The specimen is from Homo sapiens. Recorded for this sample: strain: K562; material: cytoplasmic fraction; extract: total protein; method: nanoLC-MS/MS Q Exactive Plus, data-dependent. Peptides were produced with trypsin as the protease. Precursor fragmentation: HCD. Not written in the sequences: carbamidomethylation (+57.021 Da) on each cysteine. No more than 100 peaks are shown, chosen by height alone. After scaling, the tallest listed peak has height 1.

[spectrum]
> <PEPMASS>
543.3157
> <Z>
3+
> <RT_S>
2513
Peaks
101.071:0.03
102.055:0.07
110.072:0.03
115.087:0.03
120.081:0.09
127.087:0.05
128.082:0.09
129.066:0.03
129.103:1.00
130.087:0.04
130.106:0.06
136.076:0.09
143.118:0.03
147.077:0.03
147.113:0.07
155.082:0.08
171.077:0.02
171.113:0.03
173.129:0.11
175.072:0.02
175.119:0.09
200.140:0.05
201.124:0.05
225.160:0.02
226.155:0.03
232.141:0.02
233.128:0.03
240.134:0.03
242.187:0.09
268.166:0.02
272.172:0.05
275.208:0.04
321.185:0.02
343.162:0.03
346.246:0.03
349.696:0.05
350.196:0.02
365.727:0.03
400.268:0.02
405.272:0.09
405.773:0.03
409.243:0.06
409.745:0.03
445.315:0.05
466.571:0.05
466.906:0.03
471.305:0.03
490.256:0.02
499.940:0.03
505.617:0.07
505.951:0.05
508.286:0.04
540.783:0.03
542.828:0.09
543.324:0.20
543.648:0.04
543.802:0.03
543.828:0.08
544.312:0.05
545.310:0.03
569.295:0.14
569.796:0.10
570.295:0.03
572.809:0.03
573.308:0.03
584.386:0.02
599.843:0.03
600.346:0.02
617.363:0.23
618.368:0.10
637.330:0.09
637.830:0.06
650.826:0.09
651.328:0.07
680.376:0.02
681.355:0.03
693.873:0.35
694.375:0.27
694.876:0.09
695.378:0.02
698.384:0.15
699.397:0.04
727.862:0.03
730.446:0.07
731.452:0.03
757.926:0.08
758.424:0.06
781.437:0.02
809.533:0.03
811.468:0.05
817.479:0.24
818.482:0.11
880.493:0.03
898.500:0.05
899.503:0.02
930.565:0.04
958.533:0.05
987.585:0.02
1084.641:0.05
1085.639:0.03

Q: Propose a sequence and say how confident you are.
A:
1) IKSTNPGISIGDVAKK | very strong

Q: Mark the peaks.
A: y1-H2O (129.103) | y1-NH3 (130.087) | y1-H2O isotope (130.106) | y1 (147.113) | b2-NH3 (225.160) | b2 (242.187) | internal PGI (268.166) | y2 (275.208) | b6 2+ (321.185) | internal GDVA (343.162) | y3 (346.246) | b7 2+ (349.696) | b7 2+ isotope (350.196) | y7 2+ (365.727) | y8 2+ (409.243) | y8 2+ isotope (409.745) | y4 (445.315) | y12 2+ (599.843) | y12 2+ isotope (600.346) | y6 (617.363) | y6 isotope (618.368) | b7-H2O (680.376) | b7-NH3 (681.355) | b7 (698.384) | y7 (730.446) | y7 isotope (731.452) | y15 2+ (757.926) | y15 2+ isotope (758.424) | b8 (811.468) | y8 (817.479) | y8 isotope (818.482) | b9-H2O (880.493) | b9 (898.500) | b9 isotope (899.503) | y9 (930.565) | y10 (987.585) | y11 (1084.641) | y11 isotope (1085.639)

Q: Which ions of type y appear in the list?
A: y1, y2, y3, y4, y6, y7, y8, y9, y10, y11, y12 and y15.

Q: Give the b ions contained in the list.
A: b2, b6, b7, b8 and b9.

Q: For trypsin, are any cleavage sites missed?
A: 2, on the C-terminal side of K2 and K15.